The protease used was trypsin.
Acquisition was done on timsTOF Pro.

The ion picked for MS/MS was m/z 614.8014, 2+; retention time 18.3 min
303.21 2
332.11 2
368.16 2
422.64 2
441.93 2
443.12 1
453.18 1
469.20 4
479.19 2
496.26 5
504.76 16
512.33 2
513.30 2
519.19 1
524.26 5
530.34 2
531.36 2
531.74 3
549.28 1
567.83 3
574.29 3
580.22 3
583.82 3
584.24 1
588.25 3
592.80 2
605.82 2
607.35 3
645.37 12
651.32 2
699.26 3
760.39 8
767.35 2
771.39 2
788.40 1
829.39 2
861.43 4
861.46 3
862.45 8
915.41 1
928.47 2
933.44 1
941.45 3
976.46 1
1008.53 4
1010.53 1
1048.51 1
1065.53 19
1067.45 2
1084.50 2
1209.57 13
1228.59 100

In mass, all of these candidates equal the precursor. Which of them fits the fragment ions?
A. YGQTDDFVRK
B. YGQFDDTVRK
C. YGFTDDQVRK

The answer is C, YGFTDDQVRK. Matches (b and y ions) = 4 for A, 4 for B and 12 for C.

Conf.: firm
Fragment assignments: y2 at 303.21; y4 at 530.34; y5 at 645.37; y6 at 760.39; y7 at 861.43; y8 at 1008.53; y8(2+) at 504.76; y9 at 1065.53; b3 at 368.16; b4 at 469.20; b5 at 584.24; b6 at 699.26; y4-H2O at 512.33; y4-NH3 at 513.30; y9-NH3 at 1048.51; y9-H2O(2+) at 524.26; precursor at 1228.59; internal-TDD at 332.11